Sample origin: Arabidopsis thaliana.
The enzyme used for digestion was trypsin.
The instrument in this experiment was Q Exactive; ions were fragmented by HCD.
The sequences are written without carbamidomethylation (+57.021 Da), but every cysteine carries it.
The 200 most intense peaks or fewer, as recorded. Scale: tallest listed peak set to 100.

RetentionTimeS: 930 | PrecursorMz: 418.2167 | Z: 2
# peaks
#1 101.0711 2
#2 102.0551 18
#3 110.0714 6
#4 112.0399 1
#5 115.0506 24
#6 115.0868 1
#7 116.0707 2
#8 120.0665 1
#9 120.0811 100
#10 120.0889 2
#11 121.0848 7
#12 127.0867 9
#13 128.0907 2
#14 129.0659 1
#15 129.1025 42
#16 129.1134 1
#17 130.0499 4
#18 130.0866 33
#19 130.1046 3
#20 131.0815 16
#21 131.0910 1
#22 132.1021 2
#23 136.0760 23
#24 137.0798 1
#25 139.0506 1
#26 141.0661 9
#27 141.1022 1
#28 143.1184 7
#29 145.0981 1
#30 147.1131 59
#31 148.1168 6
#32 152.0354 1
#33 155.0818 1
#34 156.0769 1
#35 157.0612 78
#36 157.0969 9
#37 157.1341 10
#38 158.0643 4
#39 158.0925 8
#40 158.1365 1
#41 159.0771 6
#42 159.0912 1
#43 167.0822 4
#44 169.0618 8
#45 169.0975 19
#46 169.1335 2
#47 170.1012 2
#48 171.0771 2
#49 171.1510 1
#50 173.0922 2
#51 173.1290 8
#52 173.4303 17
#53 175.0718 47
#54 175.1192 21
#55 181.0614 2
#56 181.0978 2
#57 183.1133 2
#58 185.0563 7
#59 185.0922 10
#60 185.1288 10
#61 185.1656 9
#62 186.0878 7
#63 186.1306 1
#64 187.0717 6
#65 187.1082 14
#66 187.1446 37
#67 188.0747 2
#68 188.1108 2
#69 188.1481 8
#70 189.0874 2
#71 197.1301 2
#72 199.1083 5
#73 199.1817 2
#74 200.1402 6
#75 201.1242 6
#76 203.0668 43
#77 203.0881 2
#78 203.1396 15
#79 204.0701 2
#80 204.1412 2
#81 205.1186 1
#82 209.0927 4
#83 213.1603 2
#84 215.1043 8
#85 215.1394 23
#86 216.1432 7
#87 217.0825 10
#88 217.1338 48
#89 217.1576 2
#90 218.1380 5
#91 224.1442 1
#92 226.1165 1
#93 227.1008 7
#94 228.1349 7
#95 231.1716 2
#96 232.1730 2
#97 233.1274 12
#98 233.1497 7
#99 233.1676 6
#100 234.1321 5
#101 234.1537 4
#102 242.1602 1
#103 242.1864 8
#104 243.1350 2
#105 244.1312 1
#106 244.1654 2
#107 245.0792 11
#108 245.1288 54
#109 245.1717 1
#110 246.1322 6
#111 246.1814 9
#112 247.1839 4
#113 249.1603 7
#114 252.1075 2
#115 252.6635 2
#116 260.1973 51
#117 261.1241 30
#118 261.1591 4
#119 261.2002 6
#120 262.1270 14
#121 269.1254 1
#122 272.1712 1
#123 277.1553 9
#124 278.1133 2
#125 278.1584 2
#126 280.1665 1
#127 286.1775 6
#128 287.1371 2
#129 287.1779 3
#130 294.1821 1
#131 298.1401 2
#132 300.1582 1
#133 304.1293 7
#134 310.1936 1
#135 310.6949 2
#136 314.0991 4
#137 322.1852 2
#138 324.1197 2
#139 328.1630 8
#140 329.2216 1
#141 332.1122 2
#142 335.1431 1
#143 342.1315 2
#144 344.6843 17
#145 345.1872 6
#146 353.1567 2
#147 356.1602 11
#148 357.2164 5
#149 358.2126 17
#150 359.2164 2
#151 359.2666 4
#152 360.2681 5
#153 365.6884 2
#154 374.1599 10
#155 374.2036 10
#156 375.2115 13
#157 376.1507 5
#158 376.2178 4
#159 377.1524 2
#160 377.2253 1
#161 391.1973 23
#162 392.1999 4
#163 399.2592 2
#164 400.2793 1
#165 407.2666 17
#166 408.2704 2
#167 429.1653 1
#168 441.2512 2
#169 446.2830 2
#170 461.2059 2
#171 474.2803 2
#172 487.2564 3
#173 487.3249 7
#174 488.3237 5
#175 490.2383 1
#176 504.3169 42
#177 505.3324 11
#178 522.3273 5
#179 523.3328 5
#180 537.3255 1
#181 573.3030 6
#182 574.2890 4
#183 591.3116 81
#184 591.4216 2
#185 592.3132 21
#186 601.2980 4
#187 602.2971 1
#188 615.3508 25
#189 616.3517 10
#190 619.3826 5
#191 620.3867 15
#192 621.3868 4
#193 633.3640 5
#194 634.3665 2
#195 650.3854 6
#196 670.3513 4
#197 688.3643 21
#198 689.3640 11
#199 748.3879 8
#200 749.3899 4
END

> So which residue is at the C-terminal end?
It is lysine (K).

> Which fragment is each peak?
102.06 is immonium E, 120.08 is immonium F, 121.08 is immonium F M+1, 129.10 is y1-H2O, 130.09 is y1-NH3, 131.09 is y1-NH3 M+1, 147.11 is y1, 148.12 is y1 M+1, 175.07 is a2, 185.06 is b2-H2O, 203.07 is b2, 204.07 is b2 M+1, 242.19 is y2-H2O, 252.66 is y4++, 260.20 is y2, 261.20 is y2 M+1, 314.10 is b3-H2O, 324.12 is int DEP-H2O, 332.11 is b3, 342.13 is int DEP, 358.21 is int PFL, 359.22 is int PFL M+1, 407.27 is y3, 408.27 is y3 M+1, 429.17 is b4, 487.26 is int EPFL, 504.32 is y4, 615.35 is y5-H2O, 616.35 is y5-H2O M+1, 633.36 is y5, 634.37 is y5 M+1, 748.39 is y6, 749.39 is y6 M+1

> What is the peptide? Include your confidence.
SDEPFLK
Reliability: very high
Close rivals: none found